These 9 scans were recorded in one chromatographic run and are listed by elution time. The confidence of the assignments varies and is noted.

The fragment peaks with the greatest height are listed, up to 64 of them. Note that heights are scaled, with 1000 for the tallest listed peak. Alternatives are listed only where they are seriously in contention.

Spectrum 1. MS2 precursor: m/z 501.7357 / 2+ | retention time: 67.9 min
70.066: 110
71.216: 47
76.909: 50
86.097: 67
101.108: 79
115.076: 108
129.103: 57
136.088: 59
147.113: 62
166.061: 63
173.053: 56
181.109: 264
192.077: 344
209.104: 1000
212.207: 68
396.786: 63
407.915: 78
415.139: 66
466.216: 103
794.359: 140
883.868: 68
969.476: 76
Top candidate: AHADFENAK
ID confidence: 0.90
Intensity explained: 56%; Taxon: Helicobacter pylori; Order taken from the database: A3-A8
Assigned peaks:
* 209.104 = b2
* 181.109 = a2
* 794.359 = y7
* 466.216 = y8^2
* 101.108 = imm K
* 147.113 = y1
* 129.103 = y1-H2O

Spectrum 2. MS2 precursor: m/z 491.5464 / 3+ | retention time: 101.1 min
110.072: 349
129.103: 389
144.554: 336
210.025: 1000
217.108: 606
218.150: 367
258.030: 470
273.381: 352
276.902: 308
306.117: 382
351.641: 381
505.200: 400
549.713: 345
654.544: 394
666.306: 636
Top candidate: M(ox)EDLNTSTM(ox)EAAK
ID confidence: 0.90
Intensity explained: 27%; Taxon: Helicobacter pylori; Order taken from the database: M1-L4, N5-S7, T8-A11, A12-K13
Assigned peaks:
* 666.306 = y6
* 505.200 = b4
* 129.103 = y1-H2O
* 218.150 = y2

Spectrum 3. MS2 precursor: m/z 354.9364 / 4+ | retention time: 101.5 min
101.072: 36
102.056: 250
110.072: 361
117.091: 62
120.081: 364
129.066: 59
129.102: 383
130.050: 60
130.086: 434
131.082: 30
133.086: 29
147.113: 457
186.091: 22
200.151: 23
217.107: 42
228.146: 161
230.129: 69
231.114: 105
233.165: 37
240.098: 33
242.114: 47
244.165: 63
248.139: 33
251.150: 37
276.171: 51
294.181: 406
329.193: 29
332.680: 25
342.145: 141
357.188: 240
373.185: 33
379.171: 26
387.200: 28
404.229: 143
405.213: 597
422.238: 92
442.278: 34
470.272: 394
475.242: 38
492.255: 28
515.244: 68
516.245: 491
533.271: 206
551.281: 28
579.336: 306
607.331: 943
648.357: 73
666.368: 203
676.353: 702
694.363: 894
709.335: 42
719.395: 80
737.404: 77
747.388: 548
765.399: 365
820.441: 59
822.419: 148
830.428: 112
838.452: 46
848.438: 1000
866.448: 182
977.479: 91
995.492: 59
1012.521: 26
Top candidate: RAEIHSATEQFK
ID confidence: 0.99
Intensity explained: 83%; Taxon: Helicobacter pylori; Order taken from the database: R1-A2
Assigned peaks:
* 848.438 = b8-H2O
* 607.331 = b5
* 694.363 = b6
* 676.353 = b6-H2O
* 405.213 = y3-NH3
* 747.388 = b7-H2O
* 147.113 = y1
* 130.086 = y1-NH3
* 294.181 = y2
* 470.272 = b4
* 129.102 = y1-H2O
* 765.399 = b7
* 120.081 = imm F
* 110.072 = imm H
* 579.336 = a5
* 102.056 = imm E
* 357.188 = b3
* 533.271 = y4-H2O
* 666.368 = a6
* 866.448 = b8
* 228.146 = b2
* 404.229 = y3-H2O
* 422.238 = y3
* 977.479 = b9-H2O
* 737.404 = a7
* 995.492 = b9
* 276.171 = y2-H2O
* 838.452 = a8
* 251.150 = IH internal
* 101.072 = imm Q
* 442.278 = a4
* 329.193 = a3
* 551.281 = y4
* 200.151 = a2

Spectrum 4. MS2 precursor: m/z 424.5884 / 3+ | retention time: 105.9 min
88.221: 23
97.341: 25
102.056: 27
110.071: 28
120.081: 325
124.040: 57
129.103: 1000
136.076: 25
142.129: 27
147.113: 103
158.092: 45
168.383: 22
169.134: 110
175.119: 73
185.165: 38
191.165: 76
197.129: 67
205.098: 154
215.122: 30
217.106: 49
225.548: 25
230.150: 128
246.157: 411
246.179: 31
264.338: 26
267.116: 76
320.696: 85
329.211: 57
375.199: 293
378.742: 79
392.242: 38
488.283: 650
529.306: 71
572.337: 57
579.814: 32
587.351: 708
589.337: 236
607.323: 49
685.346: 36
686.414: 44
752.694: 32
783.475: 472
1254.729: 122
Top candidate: KMTKPVVIEAR
ID confidence: 0.99
Intensity explained: 52%; Order taken from the database: M2-K4
Assigned peaks:
* 587.351 = y5
* 488.283 = y4
* 783.475 = y7
* 246.157 = y2
* 375.199 = y3
* 230.150 = TK internal
* 169.134 = PV-CO internal
* 175.119 = y1
* 197.129 = PV internal
* 572.337 = y10^2
* 158.092 = y1-NH3
* 686.414 = y6
* 392.242 = y7^2
* 102.056 = imm E

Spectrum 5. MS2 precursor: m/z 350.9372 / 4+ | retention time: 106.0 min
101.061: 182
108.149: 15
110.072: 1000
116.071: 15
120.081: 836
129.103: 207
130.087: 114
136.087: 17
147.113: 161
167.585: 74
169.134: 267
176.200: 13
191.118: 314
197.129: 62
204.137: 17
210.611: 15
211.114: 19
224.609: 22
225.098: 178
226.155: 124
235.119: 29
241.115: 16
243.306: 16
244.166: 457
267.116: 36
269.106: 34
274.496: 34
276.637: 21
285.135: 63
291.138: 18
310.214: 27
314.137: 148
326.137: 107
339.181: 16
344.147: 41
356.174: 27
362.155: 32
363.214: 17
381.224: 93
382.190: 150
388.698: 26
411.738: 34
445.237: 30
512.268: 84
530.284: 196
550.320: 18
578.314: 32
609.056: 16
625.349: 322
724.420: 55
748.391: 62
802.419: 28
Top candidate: AFHSHPVLMHPK
ID confidence: 0.99
Intensity explained: 80%; Order taken from the database: A1-H3, S4-H5
Assigned peaks:
* 110.072 = imm H
* 120.081 = imm F
* 244.166 = y2
* 625.349 = y5
* 191.118 = y3^2
* 169.134 = PV-CO internal
* 129.103 = y1-H2O
* 225.098 = HS internal
* 147.113 = y1
* 382.190 = LMH internal
* 226.155 = y2-H2O
* 130.087 = y1-NH3
* 381.224 = y3
* 512.268 = y4
* 285.135 = FH internal
* 197.129 = PV internal
* 724.420 = y6
* 269.106 = MH internal
* 274.496 = y7^3
* 578.314 = PVLMH internal
* 445.237 = b8^2
* 235.119 = HP internal
* 310.214 = PVL internal
* 356.174 = b3
* 388.698 = b7^2
* 363.214 = y3-H2O
* 241.115 = MH-CO internal

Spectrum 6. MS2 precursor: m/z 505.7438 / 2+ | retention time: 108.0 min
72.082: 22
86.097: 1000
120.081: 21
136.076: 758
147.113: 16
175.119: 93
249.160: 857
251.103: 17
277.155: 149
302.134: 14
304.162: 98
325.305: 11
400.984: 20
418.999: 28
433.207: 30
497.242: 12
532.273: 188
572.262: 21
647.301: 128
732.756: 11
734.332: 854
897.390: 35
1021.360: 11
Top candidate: IYSDVEER
ID confidence: 0.99
Intensity explained: 97%; Taxon: Helicobacter pylori; Order taken from the database: none
Assigned peaks:
* 86.097 = imm L/I
* 249.160 = a2
* 734.332 = y6
* 136.076 = imm Y
* 532.273 = y4
* 277.155 = b2
* 647.301 = y5
* 304.162 = y2
* 175.119 = y1
* 897.390 = y7
* 433.207 = y3
* 72.082 = imm V
* 251.103 = YS internal
* 302.134 = SDV internal

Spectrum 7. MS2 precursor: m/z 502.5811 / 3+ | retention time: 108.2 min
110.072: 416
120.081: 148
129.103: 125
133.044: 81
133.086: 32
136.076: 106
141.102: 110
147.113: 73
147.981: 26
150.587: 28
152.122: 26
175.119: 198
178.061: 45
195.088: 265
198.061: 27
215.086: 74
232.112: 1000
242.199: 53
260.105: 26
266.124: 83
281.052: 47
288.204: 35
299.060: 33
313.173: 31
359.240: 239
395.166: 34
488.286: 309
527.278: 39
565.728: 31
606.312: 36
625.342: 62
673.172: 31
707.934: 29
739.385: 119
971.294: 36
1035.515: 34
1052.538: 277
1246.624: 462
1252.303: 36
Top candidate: C(cam)VGHAEINHEALR
ID confidence: 0.75
Not ruled out: C(cam)VGHAEINHEAIR 0.25
The I/L forms fit the peaks equally well.
Assigned peaks, assuming the first:
* 232.112 = a2
* 1246.624 = y11
* 110.072 = imm H
* 488.286 = y4
* 1052.538 = y9
* 195.088 = GH internal
* 359.240 = y3
* 175.119 = y1
* 739.385 = y6
* 266.124 = GHA internal
* 133.044 = a1
* 625.342 = y5
* 288.204 = y2
* 395.166 = GHAE internal
* 1035.515 = y9-NH3
* 565.728 = b10-NH3^2
* 313.173 = y5^2
* 260.105 = b2

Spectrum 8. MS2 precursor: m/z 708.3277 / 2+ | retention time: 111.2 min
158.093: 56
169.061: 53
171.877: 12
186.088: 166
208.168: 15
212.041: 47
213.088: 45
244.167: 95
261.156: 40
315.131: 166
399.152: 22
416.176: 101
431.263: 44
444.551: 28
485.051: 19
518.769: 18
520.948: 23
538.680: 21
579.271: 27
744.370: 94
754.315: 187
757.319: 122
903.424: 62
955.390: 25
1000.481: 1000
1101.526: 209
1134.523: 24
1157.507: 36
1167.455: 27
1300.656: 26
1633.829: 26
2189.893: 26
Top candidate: NAETPPMSNTEPK
ID confidence: 0.90
Intensity explained: 67%; Order taken from the database: N1-A2, P6-E11, P12-K13
Assigned peaks:
* 1000.481 = y9
* 1101.526 = y10
* 315.131 = b3
* 186.088 = b2
* 416.176 = b4
* 244.167 = y2
* 903.424 = y8
* 158.093 = a2
* 169.061 = b2-NH3
* 399.152 = b4-NH3

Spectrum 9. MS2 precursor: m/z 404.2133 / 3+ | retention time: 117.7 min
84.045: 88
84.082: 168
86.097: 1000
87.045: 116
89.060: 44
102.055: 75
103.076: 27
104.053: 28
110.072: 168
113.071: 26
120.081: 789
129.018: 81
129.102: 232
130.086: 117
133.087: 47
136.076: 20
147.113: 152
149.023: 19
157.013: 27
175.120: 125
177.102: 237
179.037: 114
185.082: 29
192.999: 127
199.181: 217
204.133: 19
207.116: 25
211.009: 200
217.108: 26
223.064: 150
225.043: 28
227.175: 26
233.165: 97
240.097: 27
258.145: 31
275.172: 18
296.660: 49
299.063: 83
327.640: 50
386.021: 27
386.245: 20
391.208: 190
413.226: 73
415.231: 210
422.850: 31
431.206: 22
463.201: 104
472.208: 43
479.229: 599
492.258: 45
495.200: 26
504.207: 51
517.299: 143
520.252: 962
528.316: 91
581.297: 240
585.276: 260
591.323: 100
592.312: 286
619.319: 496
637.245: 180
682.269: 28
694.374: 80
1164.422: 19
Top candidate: RYAEVLGM(ox)QK
ID confidence: 0.99
Intensity explained: 54%; Order taken from the database: R1-A3, G7-M8
Assigned peaks:
* 86.097 = imm L/I
* 520.252 = b4
* 479.229 = y4
* 619.319 = b5
* 592.312 = y5
* 129.102 = y1-H2O
* 415.231 = y4-CH4SO
* 391.208 = b3
* 84.082 = imm K-NH3
* 147.113 = y1
* 130.086 = y1-NH3
* 591.323 = a5
* 528.316 = y5-CH4SO
* 84.045 = imm E-H2O
* 102.055 = imm E
* 296.660 = y5^2
* 492.258 = a4
* 258.145 = y2-NH3
* 104.053 = imm M
* 136.076 = imm Y
* 275.172 = y2

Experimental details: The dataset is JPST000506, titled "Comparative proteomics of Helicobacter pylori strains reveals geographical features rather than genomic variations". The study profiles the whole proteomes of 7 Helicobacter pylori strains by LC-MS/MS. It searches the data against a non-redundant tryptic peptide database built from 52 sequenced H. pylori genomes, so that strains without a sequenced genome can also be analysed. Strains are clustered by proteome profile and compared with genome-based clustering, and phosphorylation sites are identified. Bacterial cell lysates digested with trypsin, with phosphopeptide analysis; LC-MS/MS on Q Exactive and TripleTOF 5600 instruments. Sample details: organism: Helicobacter pylori. enzyme=trypsin.